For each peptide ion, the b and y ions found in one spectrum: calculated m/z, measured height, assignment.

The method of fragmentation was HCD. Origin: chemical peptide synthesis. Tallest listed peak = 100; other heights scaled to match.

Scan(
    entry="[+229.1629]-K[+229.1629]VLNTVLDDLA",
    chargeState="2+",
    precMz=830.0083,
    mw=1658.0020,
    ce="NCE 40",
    mz_values=np.array([203.139,507.839,557.373,587.428,613.915,671.429,686.497,728.942,799.581,913.624,1014.671,1113.740,1456.878]),
    intensity_values=np.array([4,100,56,16,13,29,8,52,6,11,9,4,1]),
    ann=["y2+","b5++","b6++","b1+","b7++","b8++","b2+","b9++","b3+","b4+","b5+","b6+","b9+"]
)

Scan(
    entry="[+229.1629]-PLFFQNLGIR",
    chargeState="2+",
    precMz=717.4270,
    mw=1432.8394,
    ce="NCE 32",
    mz_values=np.array([175.119,288.203,345.224,440.307,458.309,572.352,587.375,700.410,734.444,847.478,862.502,976.545,994.547,1089.629,1107.631,1146.651,1259.735]),
    intensity_values=np.array([100,7,8,69,7,17,69,34,30,53,35,57,78,24,41,59,30]),
    ann=["y1+","y2+","y3+","b2+","y4+","y5+","b3+","y6+","b4+","y7+","b5+","b6+","y8+","b7+","y9+","b8+","b9+"]
)

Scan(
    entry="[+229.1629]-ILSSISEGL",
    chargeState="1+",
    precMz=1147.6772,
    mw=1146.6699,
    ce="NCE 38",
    mz_values=np.array([189.123,343.254,405.198,456.338,543.370,630.402,743.486,830.518,959.561,1016.583]),
    intensity_values=np.array([2,100,1,57,52,64,14,13,6,3]),
    ann=["y2+","b1+","y4+","b2+","b3+","b4+","b5+","b6+","b7+","b8+"]
)

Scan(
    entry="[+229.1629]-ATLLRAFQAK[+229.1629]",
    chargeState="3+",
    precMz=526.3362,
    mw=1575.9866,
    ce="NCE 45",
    mz_values=np.array([301.207,376.276,392.766,402.255,428.284,447.313,501.819,515.339,565.848,575.371,588.377,628.423,638.901,722.440,793.477]),
    intensity_values=np.array([32,49,14,62,2,67,3,100,9,32,5,38,4,25,27]),
    ann=["b1+","y1+","b5++","b2+","b6++","y2+","b7++","b3+","b8++","y3+","y8++","b4+","y9++","y4+","y5+"]
)

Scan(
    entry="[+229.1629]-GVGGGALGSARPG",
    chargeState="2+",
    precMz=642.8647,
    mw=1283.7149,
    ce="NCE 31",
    mz_values=np.array([173.092,287.192,329.193,386.260,400.230,443.282,544.284,556.822,557.324,605.349,628.362,741.446,785.426,798.467,842.448,885.499,899.469,956.536,998.538]),
    intensity_values=np.array([22,11,2,15,3,2,4,100,49,6,17,13,3,7,5,4,17,5,5]),
    ann=["y2+","b1+","y3+","b2+","y4+","b3+","y6+","b11++","b5+","b12++","b6+","b7+","y9+","b8+","y10+","b9+","y11+","b10+","y12+"]
)

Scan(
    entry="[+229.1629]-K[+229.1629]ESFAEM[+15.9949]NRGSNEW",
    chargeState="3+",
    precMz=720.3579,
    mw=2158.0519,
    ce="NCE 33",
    mz_values=np.array([205.097,294.218,334.140,358.739,402.255,475.789,511.308,575.829,587.428,649.347,706.368,716.471,748.337,784.419,862.380,913.467,977.988,1009.416,1138.458,1150.651,1209.495]),
    intensity_values=np.array([41,22,3,86,68,70,71,100,3,13,13,5,6,3,16,6,17,5,5,3,8]),
    ann=["y1+","b1++","y2+","b2++","b3++","b4++","b5++","b6++","b1+","b7++","b8++","b2+","y6+","b9++","y7+","b12++","b13++","y8+","y9+","b6+","y10+"]
)

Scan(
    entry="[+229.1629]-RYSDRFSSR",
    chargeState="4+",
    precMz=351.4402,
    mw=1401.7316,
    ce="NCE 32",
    mz_values=np.array([175.119,193.639,262.151,303.170,318.687,326.680,349.183,352.193,376.200,381.203,384.193,427.709,496.251,509.241,751.394]),
    intensity_values=np.array([52,21,40,23,8,61,100,8,85,5,25,77,64,41,9]),
    ann=["y1+","b1++","y2+","b5+++","b3++","y5++","y3+","b6+++","b4++","b7+++","y6++","y7++","y4+","y8++","b4+"]
)

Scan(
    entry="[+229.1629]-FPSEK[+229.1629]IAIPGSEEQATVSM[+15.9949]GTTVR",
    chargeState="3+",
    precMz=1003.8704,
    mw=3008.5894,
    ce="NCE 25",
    mz_values=np.array([616.376,672.918,833.391,1665.775]),
    intensity_values=np.array([14,100,29,14]),
    ann=["b7++","b8++","y16++","y16+"]
)

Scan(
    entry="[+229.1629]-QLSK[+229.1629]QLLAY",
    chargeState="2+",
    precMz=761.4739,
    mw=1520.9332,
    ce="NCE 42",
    mz_values=np.array([182.081,253.118,358.229,458.305,471.313,522.334,558.345,578.876,635.418,670.937,915.603,964.603,1043.661,1051.635,1156.745,1164.719]),
    intensity_values=np.array([4,2,52,26,23,100,25,57,22,6,3,3,6,5,3,4]),
    ann=["y1+","y2+","b1+","b4++","b2+","b5++","b3+","b6++","b7++","b8++","b4+","y6+","b5+","y7+","b6+","y8+"]
)

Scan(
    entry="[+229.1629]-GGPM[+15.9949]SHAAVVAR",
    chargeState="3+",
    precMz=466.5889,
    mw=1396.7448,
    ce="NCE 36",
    mz_values=np.array([175.119,246.156,287.192,344.213,345.224,362.217,405.733,406.700,441.266,442.218,444.293,477.737,515.330,527.271,527.777,576.805,586.367,675.333,723.426,810.458]),
    intensity_values=np.array([30,5,4,47,21,20,4,13,4,11,23,10,80,5,6,1,100,15,10,6]),
    ann=["y1+","y2+","b1+","b2+","y3+","y7++","y8++","b6++","b3+","b7++","y4+","b8++","y5+","b9++","y10++","b10++","y6+","b5+","y7+","y8+"]
)